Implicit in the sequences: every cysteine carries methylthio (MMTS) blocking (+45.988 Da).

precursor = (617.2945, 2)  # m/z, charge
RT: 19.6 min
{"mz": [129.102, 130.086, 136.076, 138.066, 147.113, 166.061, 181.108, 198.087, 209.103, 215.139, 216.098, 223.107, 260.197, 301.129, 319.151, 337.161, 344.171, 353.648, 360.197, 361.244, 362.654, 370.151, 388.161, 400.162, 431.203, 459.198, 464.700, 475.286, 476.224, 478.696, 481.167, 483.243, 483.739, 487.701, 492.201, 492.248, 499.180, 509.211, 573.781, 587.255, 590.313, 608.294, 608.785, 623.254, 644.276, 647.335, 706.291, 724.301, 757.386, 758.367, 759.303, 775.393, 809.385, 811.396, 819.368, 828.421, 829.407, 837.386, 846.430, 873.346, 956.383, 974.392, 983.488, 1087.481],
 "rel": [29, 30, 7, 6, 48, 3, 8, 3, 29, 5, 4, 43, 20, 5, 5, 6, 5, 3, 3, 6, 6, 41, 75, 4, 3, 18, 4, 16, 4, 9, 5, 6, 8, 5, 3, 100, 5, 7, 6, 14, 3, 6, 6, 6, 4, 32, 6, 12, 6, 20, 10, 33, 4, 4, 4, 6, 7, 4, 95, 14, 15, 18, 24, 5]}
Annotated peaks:
147.113 y1
260.197 y2
361.244 y3
475.286 y4
590.313 y5
647.335 y6
775.393 y7
846.430 y8
983.488 y9
492.248 y9(2+)
573.781 y10(2+)
388.161 b3
459.198 b4
587.255 b5
644.276 b6
759.303 b7
873.346 b8
974.392 b9
487.701 b9(2+)
1087.481 b10
129.102 y1-18
130.086 y1-17
757.386 y7-18
758.367 y7-17
828.421 y8-18
829.407 y8-17
483.243 y9-18(2+)
483.739 y9-17(2+)
370.151 b3-18
956.383 b9-18
478.696 b9-18(2+)
223.107 a2
431.203 a4
608.294 parent-18(2+)
608.785 parent-17(2+)
181.108 int HA-28
198.087 int NT-18
209.103 int HA
215.139 int TL
216.098 int NT
301.129 int YH
337.161 int HAQ
136.076 Imm-Y
Peptide: SYHAQGDNTLK (very high)
Mods: none | Theoretical neutral mass: 1232.5786 Da | Precursor error: -3.3 ppm | Matched intensity: 89% | Cleavages seen: 10 of 10 | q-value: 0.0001 | Source protein: MalT-like TPR region domain-containing protein (AXG93_4295s1260, A0A176WC15) | Position in protein: 149-159 | Taxon: Marchantia polymorpha | Stretches of unproven order: none

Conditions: The specimen is from Marchantia polymorpha. Peptides were produced with trypsin as the protease. Run on Orbitrap Exploris 480, fragmented with HCD.